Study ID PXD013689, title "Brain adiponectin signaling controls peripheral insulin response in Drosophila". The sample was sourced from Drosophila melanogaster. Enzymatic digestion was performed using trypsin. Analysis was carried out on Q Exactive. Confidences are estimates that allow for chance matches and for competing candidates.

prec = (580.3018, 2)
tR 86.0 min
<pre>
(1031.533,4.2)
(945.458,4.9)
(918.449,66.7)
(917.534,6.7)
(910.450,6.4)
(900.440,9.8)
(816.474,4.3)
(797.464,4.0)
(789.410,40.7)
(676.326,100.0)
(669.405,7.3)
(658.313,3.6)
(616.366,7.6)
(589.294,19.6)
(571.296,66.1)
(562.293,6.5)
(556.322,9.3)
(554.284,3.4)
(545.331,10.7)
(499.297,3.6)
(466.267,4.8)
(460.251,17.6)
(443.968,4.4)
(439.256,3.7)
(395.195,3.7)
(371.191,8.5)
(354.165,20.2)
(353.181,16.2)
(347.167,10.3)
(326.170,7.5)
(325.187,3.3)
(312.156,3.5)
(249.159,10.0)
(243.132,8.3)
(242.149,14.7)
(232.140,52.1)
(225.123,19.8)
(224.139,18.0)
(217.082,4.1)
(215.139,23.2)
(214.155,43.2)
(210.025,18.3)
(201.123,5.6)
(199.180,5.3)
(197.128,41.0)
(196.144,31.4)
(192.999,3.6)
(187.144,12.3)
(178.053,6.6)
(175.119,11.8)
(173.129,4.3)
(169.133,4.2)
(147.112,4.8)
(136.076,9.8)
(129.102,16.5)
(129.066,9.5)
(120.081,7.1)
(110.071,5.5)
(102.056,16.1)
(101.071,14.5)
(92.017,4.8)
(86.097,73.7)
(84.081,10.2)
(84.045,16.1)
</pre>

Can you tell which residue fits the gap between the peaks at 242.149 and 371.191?
gap=129.042; residue=glutamate (E); residue mass=129.043

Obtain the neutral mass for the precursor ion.
Evaluating 2 × (m/z − 1.00728) gives 1158.589 Da.

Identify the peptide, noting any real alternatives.
QIEISEIDGR 99%

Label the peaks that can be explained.
84.05,E-H2O immonium
86.10,L/I immonium
101.07,a1
102.06,E immonium
173.13,int. IS-CO
175.12,y1
201.12,int. IS
214.16,a2
215.14,int. IE-CO
217.08,int. SE
224.14,b2-H2O
225.12,b2-NH3
232.14,y2
242.15,b2
243.13,int. IE
347.17,y3
353.18,b3-H2O
354.17,b3-NH3
371.19,b3
460.25,y4
466.27,b4-H2O
554.28,b5-NH3
571.30,p-H2O++
589.29,y5
658.31,y6-H2O
676.33,y6
789.41,y7
900.44,y8-H2O
910.45,b8-H2O
918.45,y8
1031.53,y9